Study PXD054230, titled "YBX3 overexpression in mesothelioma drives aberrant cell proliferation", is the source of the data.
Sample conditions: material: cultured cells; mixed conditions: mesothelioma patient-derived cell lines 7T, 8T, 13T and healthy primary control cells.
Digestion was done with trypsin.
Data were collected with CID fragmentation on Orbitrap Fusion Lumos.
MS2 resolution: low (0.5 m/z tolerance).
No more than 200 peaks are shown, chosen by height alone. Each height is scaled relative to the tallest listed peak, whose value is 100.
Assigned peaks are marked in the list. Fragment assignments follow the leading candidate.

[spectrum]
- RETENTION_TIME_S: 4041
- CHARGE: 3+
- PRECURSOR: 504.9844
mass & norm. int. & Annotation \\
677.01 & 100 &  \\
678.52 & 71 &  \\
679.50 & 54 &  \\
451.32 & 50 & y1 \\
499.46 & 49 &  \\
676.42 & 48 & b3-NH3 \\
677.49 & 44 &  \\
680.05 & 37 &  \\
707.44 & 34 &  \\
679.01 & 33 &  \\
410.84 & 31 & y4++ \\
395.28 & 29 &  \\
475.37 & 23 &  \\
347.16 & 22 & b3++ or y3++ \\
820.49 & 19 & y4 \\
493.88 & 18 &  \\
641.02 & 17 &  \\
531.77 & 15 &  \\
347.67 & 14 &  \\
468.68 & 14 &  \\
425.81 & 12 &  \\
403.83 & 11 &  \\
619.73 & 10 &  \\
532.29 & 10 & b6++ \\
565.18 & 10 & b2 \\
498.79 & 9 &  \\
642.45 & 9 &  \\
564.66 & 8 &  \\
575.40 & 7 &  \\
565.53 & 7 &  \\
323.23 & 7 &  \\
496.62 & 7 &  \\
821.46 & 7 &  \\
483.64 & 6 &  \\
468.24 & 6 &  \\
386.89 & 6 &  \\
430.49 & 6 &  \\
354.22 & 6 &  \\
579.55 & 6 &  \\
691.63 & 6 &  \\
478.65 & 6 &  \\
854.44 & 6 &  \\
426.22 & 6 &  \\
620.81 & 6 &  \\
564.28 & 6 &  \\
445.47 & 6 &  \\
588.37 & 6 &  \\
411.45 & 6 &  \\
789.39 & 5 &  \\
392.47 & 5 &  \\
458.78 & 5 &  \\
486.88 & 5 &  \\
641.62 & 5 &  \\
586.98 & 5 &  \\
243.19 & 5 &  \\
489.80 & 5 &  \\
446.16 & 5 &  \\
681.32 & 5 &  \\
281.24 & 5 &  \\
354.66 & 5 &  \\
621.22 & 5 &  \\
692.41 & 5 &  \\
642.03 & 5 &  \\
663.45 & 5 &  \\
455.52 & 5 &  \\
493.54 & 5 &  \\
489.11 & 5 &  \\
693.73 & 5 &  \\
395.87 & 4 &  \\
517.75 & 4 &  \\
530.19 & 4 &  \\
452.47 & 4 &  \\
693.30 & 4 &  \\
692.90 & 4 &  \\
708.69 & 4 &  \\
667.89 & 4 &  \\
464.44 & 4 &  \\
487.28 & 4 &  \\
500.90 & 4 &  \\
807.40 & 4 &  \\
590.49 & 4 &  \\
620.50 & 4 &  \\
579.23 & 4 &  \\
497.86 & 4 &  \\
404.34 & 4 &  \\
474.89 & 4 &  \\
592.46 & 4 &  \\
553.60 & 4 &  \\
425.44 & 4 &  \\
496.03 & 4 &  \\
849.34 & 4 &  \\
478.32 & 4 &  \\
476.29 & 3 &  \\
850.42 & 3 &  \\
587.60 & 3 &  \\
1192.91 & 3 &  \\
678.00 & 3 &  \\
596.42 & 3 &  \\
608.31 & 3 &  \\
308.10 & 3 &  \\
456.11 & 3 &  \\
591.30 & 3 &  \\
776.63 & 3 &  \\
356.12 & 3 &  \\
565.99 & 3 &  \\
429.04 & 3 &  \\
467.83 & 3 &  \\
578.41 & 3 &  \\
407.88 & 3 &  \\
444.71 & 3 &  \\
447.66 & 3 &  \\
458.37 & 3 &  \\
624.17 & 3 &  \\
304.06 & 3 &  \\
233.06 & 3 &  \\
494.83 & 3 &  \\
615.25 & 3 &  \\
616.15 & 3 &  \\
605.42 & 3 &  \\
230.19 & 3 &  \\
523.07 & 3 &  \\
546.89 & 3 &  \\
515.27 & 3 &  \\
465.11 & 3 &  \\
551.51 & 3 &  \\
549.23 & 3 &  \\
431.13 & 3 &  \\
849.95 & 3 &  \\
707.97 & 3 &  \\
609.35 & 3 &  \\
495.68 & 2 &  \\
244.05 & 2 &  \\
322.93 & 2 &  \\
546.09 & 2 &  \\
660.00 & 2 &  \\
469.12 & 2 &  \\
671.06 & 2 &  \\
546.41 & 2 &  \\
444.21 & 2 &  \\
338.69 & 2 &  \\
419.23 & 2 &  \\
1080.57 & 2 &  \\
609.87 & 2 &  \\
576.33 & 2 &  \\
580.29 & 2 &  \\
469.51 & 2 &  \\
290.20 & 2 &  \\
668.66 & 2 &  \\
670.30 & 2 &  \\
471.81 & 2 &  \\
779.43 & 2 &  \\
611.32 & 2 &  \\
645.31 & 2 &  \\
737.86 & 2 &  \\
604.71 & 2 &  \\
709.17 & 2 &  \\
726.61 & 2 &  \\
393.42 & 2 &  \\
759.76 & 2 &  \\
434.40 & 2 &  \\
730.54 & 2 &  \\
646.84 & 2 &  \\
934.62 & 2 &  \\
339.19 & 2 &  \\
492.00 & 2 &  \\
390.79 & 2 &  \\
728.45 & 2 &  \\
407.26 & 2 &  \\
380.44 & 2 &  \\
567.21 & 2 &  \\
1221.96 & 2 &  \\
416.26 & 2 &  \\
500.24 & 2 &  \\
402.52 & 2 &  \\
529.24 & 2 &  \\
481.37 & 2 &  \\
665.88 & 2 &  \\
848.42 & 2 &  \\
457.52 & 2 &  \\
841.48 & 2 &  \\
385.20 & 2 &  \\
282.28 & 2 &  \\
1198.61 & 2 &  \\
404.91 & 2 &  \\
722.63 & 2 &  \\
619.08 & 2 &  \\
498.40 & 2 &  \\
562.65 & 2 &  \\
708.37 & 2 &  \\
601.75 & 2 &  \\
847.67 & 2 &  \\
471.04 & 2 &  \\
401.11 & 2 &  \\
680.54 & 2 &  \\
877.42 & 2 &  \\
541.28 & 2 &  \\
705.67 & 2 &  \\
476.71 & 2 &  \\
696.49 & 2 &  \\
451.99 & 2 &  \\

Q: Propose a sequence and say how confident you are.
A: {"(tmtpro)-FIQQQLK(tmtpro)": 0.98}